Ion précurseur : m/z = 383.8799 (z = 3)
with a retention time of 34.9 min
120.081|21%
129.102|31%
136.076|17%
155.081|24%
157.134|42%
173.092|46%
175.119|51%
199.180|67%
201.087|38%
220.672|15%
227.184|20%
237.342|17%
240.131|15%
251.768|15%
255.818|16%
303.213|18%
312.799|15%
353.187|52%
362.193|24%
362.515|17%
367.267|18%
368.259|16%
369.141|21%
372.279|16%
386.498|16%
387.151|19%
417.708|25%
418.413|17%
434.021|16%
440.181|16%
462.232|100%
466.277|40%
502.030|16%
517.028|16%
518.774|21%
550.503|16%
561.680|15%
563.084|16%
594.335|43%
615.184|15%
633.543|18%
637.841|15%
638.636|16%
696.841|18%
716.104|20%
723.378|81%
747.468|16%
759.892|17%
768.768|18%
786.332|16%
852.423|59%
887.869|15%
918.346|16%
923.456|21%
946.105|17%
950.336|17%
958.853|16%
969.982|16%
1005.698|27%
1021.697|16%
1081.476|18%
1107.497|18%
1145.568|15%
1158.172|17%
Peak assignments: 462.232 is y7++ | 723.378 is y5 | 199.180 is a2 | 852.423 is y6 | 353.187 is y5-H2O++ | 175.119 is y1 | 594.335 is y4 | 466.277 is y3 | 417.708 is y6-H2O++ | 362.193 is y5++ | 369.141 is int EEQ-H2O | 518.774 is y8++ | 923.456 is y7 | 387.151 is int EEQ | 303.213 is y2 | 136.076 is immonium Y
Putative peptide: LLAEEQYKR (confident)
Elemental formula: C51H84N14O16
Monoisotopic mass: 1148.6190 Da
Precursor error: -1.0 ppm
Intensity explained: 42%
Bonds covered: 8 of 8
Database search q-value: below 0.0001
Measured neutral mass: 1148.618 Da
Order taken from the database: none

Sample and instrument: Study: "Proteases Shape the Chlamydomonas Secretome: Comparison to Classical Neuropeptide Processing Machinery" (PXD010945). Source organism: Chlamydomonas reinhardtii. Soluble mating secretome separated by SDS-PAGE, gel slices in-gel digested with trypsin; nanoUPLC C18 reversed-phase, 3-35% acetonitrile gradient, Orbitrap Fusion DDA; Mascot search. Sample conditions: material: soluble secretome of mating gametes; extract: SDS-PAGE gel slice, tryptic digest. The digesting enzyme was trypsin. Instrument for these spectra: Orbitrap Fusion.